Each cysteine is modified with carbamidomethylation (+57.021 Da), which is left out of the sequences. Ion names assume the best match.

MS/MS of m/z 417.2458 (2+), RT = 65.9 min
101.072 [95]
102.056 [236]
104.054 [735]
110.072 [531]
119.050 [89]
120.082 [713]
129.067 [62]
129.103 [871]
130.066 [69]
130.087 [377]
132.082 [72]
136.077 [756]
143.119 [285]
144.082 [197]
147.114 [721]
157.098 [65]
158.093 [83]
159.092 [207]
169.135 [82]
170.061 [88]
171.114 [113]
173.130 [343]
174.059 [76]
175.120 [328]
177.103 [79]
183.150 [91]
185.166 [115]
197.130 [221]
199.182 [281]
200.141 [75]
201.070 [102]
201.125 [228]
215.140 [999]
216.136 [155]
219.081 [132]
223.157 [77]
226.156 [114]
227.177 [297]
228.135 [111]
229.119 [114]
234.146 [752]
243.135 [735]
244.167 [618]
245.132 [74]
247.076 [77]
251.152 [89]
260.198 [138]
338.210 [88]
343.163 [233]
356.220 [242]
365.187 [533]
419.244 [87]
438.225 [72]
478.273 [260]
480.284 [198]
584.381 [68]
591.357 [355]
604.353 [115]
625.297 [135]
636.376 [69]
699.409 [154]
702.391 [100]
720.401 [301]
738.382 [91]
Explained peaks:
102.06	imm(E)
104.05	imm(M)
129.10	y1-18
130.09	y1-17
147.11	y1
215.14	a2
216.14	y2-18
234.15	y2
243.14	b2
338.21	b3-18
356.22	b3
365.19	y3
478.27	y4
591.36	y5
702.39	y6-18
720.40	y6
Possible identities: {"IELLMSK": 0.90, "LELLMSK": 0.05}
Modified residues: none; Elemental formula: C37H68N8O11S; Error: +5.1 ppm; Share of listed intensity explained: 47%; Precursor neutral mass: 832.477 Da

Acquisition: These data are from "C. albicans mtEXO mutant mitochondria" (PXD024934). The sample originates from Candida albicans. Recorded for this sample: material: isolated mitochondria; extract: FASP trypsin digest. Proteins were proteolysed with trypsin. Fragmentation: HCD; instrument: LTQ Orbitrap Elite.